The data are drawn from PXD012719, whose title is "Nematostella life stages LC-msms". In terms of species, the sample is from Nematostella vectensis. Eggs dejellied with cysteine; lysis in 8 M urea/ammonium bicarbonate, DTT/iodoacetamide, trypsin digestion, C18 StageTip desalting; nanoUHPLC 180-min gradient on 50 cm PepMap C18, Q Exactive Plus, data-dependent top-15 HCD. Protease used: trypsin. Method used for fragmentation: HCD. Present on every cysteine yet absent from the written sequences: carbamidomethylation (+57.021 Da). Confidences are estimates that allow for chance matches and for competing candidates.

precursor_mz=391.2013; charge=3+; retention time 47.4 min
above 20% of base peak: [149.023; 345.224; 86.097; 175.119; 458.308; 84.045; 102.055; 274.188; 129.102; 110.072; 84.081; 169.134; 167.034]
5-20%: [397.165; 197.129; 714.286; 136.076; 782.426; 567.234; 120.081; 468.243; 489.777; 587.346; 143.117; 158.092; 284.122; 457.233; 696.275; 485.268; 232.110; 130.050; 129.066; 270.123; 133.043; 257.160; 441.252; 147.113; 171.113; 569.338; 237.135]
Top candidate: CVHSTELAVR
Confidence: 0.99
Modified residues: only the fixed ones
Precursor error: +0.5 ppm
Intensity explained: 61%
Assignments: 84.045 immonium E-H2O, 86.097 immonium L/I, 102.055 immonium E, 110.072 immonium H, 133.043 a1, 143.117 internal AV-CO, 158.092 y1-NH3, 171.113 internal AV, 175.119 y1, 232.110 a2, 237.135 internal VH, 257.160 y2-NH3, 274.188 y2, 284.122 b5-H2O++, 345.224 y3, 397.165 b3, 458.308 y4, 567.234 b5-H2O, 569.338 y5-H2O, 587.346 y5, 696.275 b6-H2O, 714.286 b6